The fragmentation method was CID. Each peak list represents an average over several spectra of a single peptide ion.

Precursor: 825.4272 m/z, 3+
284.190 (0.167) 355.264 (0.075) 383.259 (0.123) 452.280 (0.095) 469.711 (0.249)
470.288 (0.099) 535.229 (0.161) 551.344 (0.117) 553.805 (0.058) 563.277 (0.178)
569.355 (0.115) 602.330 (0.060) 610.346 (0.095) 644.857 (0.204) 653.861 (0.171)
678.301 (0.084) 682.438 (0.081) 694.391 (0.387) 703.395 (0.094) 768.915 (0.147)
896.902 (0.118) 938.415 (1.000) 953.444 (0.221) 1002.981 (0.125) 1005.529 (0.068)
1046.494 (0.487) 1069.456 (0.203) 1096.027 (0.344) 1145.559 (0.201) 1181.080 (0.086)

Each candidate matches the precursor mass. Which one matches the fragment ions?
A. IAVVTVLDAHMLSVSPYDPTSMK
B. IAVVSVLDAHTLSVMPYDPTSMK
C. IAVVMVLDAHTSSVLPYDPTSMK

The answer is B.

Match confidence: 99%
Peak assignments: 284.190 = b3; 355.264 = a4; 383.259 = b4; 452.280 = b5-H2O; 469.711 = y8++; 470.288 = b5; 535.229 = y9++; 551.344 = b6-H2O; 553.805 = b11++; 563.277 = y5; 569.355 = b6; 610.346 = b12++; 644.857 = b13-H2O++; 653.861 = b13++; 678.301 = y6; 682.438 = b7; 694.391 = b14-H2O++; 703.395 = b14++; 768.915 = b15++; 896.902 = y16++; 938.415 = y8; 953.444 = y17++; 1002.981 = y18++; 1046.494 = y19++; 1069.456 = y9; 1096.027 = y20++; 1145.559 = y21++; 1181.080 = y22++